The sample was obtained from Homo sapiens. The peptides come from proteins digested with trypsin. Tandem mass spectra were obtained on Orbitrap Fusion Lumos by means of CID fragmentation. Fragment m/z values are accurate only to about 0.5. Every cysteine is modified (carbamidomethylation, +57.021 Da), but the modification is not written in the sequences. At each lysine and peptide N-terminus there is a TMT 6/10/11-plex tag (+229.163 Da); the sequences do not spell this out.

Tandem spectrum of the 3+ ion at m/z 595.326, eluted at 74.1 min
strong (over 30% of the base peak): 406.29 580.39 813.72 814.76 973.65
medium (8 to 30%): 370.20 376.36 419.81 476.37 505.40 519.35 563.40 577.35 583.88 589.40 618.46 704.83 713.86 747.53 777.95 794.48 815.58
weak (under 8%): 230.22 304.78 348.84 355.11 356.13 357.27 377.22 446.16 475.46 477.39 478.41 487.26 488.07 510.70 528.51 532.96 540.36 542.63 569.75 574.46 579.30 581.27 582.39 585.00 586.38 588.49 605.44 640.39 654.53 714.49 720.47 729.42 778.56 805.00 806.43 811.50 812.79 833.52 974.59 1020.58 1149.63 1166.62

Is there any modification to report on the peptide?
The answer is no.

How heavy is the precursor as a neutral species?
In daltons, 1782.956, from (m/z − 1.00728) × 3.

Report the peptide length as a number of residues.
The peptide has 10 residues.

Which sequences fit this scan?
FYRDPEEIEK
Confidence: 99%

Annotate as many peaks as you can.
348.84  b3^2
376.36  y1
406.29  b4^2
505.40  y2
519.35  b6^2
540.36  b2
583.88  b7^2
589.40  p-H2O^3
618.46  y3
640.39  b8^2
704.83  b9^2 or y9^2
747.53  y4
794.48  b4-NH3
811.50  b4
973.65  y6
974.59  y6 iso1
1020.58  b6-NH3
1149.63  b7-NH3
1166.62  b7

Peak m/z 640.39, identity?
m/z 640.39 is b8^2: the first 8 residues (FYRDPEEI), charge 2+.